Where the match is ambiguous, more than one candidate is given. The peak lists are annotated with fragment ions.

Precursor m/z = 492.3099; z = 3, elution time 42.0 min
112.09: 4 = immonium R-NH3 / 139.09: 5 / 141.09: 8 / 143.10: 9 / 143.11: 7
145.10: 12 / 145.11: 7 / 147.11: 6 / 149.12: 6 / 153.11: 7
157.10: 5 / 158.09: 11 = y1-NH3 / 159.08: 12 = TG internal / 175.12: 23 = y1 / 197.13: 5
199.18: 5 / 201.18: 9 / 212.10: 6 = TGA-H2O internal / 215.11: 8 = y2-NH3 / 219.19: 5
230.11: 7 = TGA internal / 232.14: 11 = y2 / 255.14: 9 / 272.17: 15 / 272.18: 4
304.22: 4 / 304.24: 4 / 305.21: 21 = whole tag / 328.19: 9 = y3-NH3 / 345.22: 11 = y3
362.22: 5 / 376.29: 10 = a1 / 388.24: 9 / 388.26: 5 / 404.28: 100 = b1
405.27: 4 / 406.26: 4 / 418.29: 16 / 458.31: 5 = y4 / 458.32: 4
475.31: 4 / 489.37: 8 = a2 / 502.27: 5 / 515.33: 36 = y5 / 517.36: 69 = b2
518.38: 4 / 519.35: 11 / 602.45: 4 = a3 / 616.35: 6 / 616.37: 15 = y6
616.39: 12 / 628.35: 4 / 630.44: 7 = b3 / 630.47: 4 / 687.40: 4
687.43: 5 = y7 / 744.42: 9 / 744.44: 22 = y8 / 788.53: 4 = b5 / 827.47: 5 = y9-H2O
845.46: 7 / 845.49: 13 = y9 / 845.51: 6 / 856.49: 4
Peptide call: [+304.2054]-VLITGATGLLGR (99%)
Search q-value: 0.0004; Organism: Felis catus; Order not shown by the fragments: none

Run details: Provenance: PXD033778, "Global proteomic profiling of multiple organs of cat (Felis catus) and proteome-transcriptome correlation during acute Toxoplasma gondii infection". The specimen is from Felis catus. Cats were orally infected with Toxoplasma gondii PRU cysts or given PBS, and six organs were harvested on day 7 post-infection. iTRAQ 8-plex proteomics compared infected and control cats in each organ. Sample details: time: 7 days post-infection. Digested with trypsin. Data acquired on TripleTOF 5600.